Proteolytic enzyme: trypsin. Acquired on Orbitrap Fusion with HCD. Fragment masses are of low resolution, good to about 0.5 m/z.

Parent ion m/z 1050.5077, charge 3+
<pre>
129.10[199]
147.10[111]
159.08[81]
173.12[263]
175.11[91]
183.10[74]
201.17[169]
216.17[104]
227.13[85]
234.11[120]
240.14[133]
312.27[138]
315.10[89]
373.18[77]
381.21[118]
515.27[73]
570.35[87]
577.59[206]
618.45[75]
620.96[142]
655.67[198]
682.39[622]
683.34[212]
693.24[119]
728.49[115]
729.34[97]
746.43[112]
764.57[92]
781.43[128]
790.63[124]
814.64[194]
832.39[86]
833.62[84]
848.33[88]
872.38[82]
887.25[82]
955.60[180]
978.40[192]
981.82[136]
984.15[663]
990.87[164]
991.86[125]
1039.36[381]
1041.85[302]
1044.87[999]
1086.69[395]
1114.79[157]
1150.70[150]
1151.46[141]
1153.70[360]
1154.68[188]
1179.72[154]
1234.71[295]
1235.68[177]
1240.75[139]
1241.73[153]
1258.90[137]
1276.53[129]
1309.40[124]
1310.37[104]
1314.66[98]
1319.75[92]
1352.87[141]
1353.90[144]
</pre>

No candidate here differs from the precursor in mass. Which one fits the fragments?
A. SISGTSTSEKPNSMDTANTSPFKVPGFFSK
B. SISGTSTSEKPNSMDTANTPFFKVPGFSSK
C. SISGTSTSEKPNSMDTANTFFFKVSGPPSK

The answer is A, SISGTSTSEKPNSMDTANTSPFKVPGFFSK. How many b and y ions does each candidate match? 23 for A, 17 for B and 17 for C.

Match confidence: 99%
Assignments: 1044.87 (parent-H2O+++), 984.15 (y28+++), 682.39 (y6), 1086.69 (y20++), 1153.70 (y10), 1234.71 (b24++), 173.12 (a2 or b4++), 683.34 (y6 iso1), 577.59 (y10++), 129.10 (y1-H2O), 814.64 (y15++), 978.40 (b10), 1154.68 (y10 iso1), 955.60 (b19++), 201.17 (b2), 1150.70 (y21++), 620.96 (y11++), 1352.87 (y25++), 1240.75 (y11), 1258.90 (y23++), 1276.53 (b13), 781.43 (y7), 790.63 (b23+++), 1309.40 (y24++), 234.11 (y2), 381.21 (y3), 728.49 (y13++), 147.10 (y1), 216.17 (y2-H2O), 848.33 (b17++), 832.39 (b9-H2O), 872.38 (y16++), 183.10 (b2-H2O), 515.27 (b6-H2O)